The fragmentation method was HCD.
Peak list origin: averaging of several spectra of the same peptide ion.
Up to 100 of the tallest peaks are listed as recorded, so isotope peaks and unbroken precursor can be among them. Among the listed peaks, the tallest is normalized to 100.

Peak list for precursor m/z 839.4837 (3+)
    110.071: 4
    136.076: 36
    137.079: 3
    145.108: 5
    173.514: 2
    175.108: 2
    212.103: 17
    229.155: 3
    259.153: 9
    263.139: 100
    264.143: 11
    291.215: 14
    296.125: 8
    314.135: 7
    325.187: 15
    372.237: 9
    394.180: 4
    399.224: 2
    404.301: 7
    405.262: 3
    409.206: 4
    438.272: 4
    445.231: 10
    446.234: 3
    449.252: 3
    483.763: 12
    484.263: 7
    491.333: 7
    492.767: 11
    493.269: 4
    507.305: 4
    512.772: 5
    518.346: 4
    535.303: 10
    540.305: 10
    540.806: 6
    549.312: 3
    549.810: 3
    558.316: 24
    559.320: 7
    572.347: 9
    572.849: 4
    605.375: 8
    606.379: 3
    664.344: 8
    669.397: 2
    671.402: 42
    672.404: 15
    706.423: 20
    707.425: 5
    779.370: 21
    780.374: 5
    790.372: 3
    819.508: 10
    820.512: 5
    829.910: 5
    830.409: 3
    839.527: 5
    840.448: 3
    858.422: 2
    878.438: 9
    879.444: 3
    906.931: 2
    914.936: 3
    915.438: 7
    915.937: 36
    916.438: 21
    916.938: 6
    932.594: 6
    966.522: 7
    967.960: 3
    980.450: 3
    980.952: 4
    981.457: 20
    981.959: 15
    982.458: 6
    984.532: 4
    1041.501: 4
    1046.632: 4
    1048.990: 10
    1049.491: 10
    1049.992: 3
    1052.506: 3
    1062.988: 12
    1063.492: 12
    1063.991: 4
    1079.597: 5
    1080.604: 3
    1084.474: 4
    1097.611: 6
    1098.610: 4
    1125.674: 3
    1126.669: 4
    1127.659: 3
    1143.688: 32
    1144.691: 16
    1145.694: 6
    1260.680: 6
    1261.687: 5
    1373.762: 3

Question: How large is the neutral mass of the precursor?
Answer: Taking the proton mass 1.00728 off the m/z and then multiplying by 3 gives 2515.429 Da.

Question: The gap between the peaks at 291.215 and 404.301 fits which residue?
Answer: The interval measures 113.086 and matches leucine or isoleucine (L/I), residue mass 113.084.

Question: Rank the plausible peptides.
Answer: [+144.1021]-YHIIPESLYIPNLLTNSLK[+144.1021] (99%)

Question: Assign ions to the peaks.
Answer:
ion	m/z
immonium H	110.071
immonium Y	136.076
immonium Y isotope	137.079
tag ion	145.108
PN internal	212.103
y1+	291.215
PES-H2O internal	296.125
PES internal	314.135
IPN internal	325.187
y2+	404.301
IPNL internal	438.272
b2+	445.231
b2+ isotope	446.234
b6++	449.252
b7-H2O++	483.763
b7-H2O++ isotope	484.263
y3+	491.333
b7++	492.767
b7++ isotope	493.269
b3-H2O+	540.305
b8++	549.312
b8++ isotope	549.810
b3+	558.316
b3+ isotope	559.320
y9++	572.347
y9++ isotope	572.849
y4+	605.375
y4+ isotope	606.379
b4+	671.402
b4+ isotope	672.404
y5+	706.423
y5+ isotope	707.425
y6+	819.508
y6+ isotope	820.512
y7+	932.594
b7-H2O+	966.522
b7+	984.532
y8+	1046.632
b8-H2O+	1079.597
b8-H2O+ isotope	1080.604
b8+	1097.611
b8+ isotope	1098.610
y9-H2O+	1125.674
y9-NH3+	1126.669
y9-NH3+ isotope	1127.659
y9+	1143.688
y9+ isotope	1144.691
y9+ 2nd isotope	1145.694
b9+	1260.680
b9+ isotope	1261.687
b10+	1373.762

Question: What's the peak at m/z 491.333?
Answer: Assignment for m/z 491.333: y3+, i.e. the last 3 residues (SLK), charge 1+.

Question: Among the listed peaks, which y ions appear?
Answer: y1, y2, y3, y4, y5, y6, y7, y8 and y9.

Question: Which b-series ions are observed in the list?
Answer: b2, b3, b4, b6, b7, b8, b9 and b10.